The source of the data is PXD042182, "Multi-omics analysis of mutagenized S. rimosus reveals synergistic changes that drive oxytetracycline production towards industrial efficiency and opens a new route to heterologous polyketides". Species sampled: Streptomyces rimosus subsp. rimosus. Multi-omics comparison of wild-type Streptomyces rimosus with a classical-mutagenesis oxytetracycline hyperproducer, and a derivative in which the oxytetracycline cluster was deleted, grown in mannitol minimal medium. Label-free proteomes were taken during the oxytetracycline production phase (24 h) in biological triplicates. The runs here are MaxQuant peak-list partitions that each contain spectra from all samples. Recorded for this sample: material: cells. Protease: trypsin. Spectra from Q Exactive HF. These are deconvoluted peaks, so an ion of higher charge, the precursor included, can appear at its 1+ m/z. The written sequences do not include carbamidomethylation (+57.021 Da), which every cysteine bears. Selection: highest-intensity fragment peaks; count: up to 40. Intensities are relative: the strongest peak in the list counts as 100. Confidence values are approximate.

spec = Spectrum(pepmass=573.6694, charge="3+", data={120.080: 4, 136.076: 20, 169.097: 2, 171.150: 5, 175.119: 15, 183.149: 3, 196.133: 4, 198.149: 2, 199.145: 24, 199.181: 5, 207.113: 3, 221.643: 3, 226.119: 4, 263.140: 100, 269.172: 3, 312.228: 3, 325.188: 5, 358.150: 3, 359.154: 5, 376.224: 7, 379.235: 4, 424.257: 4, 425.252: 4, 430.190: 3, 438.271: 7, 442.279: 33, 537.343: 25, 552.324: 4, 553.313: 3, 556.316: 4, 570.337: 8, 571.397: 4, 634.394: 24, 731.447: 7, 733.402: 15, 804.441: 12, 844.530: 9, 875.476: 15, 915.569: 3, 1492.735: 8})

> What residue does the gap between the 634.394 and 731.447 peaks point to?
Spacing 97.053 -> proline (P), residue mass 97.053.

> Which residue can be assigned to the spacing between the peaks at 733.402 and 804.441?
The interval measures 71.039 and matches alanine (A), residue mass 71.037.

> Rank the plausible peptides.
LPQVVPPLAAYQPAVR
Conf.: very high, 99%

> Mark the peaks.
* 136.076 = imm(Y)
* 169.097 = PA internal
* 171.150 = VV-CO internal
* 175.119 = y1
* 183.149 = a2
* 199.145 = VV internal
* 221.643 = y4^2+
* 226.119 = PQ internal
* 325.188 = PQV internal
* 379.235 = PPLA internal
* 424.257 = PQVV internal
* 425.252 = y4-NH3
* 438.271 = b4
* 442.279 = y4
* 537.343 = b5
* 553.313 = y5-NH3
* 570.337 = y5
* 634.394 = b6
* 731.447 = b7
* 733.402 = y6
* 804.441 = y7
* 844.530 = b8
* 875.476 = y8
* 915.569 = b9